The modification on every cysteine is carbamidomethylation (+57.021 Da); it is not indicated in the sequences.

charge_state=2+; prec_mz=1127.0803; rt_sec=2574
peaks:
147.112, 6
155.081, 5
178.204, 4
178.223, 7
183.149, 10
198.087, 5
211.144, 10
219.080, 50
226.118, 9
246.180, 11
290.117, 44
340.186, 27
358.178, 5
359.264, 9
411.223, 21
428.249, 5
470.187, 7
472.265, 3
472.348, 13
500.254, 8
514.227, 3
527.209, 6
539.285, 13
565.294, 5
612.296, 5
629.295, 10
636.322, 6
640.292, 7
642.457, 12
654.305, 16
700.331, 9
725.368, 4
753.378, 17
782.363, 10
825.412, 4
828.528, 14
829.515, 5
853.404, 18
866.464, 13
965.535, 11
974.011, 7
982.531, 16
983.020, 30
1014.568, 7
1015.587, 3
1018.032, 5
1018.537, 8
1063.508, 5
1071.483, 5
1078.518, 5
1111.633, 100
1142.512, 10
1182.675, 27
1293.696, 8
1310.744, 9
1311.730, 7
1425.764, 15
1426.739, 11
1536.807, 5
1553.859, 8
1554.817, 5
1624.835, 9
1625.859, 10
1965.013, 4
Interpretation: M[Oxidation]AAPLEAQDQAPGEGEGLLIVK
Confidence in the match: near certain
Calculated mass: 2252.1358 Da | Mass error: +4.5 ppm | Share of listed intensity explained: 79% | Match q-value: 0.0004 | Order not shown by the fragments: M1-A2, P4-L5, G13-E14, G15-E16, G17-L18
Labelled peaks:
y11 1111.633
b2 219.080
b3 290.117
y19(2+) 13C 983.020
internal PLE 340.186
y12 1182.675
internal APLE 411.223
internal PLEAQD 654.305
y19(2+) 982.531
y14 1425.764
y8 828.528
internal PLEAQ 539.285
y4 472.348
y6 642.457
y2 246.180
b6 629.295
b11 1142.512
internal PL-CO 183.149
internal PL 211.144
y16 13C 1625.859
y16 1624.835
b7 700.331
b3-CH4SO 226.118
y3 359.264
y13 1310.744
y13-NH3 1293.696
b5 500.254
y20(2+) 13C 1018.537
internal PGEGE 470.187
y19-NH3(2+) 974.011
y13 13C 1311.730
y10 1014.568
internal PGEGEG 527.209
y1 147.112
b2-CH4SO 155.081
y15-NH3 1536.807
b6-CH4SO 565.294
y20(2+) 1018.032
b11-CH4SO 1078.518
b10 1071.483
y10 13C 1015.587
a5 472.265

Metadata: Data were collected with HCD fragmentation on Orbitrap Fusion ETD. Origin: chemical peptide synthesis.